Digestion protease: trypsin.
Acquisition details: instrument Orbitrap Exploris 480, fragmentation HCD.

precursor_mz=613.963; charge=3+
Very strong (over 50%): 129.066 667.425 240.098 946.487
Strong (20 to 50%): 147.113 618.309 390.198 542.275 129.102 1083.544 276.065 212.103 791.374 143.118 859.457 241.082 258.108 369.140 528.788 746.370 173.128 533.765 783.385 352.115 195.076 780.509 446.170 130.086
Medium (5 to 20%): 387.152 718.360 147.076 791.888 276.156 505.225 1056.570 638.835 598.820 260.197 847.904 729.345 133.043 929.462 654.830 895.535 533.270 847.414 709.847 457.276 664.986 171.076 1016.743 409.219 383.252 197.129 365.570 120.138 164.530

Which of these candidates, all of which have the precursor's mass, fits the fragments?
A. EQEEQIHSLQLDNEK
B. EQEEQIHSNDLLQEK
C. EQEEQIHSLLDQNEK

Candidate A.

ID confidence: 99%
Matched peaks: b2-H2O 240.10 | y8 946.49 | y1 147.11 | y5 618.31 | y3 390.20 | y9++ 542.28 | y1-H2O 129.10 | y9 1083.54 | y7 859.46 | b2-NH3 241.08 | b2 258.11 | b3-H2O 369.14 | y6 746.37 | y9-NH3++ 533.77 | y13-NH3++ 783.39 | y1-NH3 130.09 | b3 387.15 | y12-H2O++ 718.36 | y13++ 791.89 | y2 276.16 | y4 505.23 | y10++ 598.82 | y6-NH3 729.35 | y8-NH3 929.46 | y9-H2O++ 533.27 | y14-NH3++ 847.41